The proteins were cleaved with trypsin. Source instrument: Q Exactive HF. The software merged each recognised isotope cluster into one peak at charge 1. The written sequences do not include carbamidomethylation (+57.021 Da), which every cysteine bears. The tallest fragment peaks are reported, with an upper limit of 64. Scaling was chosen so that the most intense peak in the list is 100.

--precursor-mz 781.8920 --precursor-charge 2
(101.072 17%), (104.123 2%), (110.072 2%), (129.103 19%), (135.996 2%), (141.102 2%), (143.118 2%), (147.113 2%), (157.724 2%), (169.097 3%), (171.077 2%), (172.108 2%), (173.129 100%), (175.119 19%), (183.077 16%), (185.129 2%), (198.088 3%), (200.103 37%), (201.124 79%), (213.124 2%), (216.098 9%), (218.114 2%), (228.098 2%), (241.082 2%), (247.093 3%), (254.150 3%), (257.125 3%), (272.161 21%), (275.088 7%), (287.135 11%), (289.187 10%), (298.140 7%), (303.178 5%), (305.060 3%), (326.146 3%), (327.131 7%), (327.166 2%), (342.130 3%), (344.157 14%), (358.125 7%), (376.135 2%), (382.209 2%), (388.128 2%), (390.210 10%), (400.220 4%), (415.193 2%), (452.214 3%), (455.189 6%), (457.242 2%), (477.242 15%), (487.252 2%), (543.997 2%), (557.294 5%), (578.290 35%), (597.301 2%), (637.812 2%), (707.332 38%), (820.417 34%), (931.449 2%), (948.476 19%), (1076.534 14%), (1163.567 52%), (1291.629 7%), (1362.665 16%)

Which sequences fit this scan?
TVAQSQQLETSSQR
ID confidence: confident, 99%
Next best: none close

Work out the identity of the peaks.
a2 173.129 | b2 201.124 | y10 1163.567 | y6 707.332 | AQ internal 200.103 | y5 578.290 | y7 820.417 | b3 272.161 | y1 175.119 | y8 948.476 | imm Q 101.072 | y12 1362.665 | y4 477.242 | QSQ internal 344.157 | y9 1076.534 | AQS internal 287.135 | y3 390.210 | QS internal 216.098 | y11 1291.629 | y2 303.178 | b4 400.220 | QSQ-18 internal 326.146 | b3-18 254.150 | QQ internal 257.125 | QS-18 internal 198.088 | y8-17 931.449 | SQQL internal 457.242 | AQSQ internal 415.193 | AQ-28 internal 172.108 | b5 487.252 | b4-18 382.209 | b6-18 597.301

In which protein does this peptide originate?
Replication factor C subunit 3 (Rfc3, Q8R323), residues 114 to 127.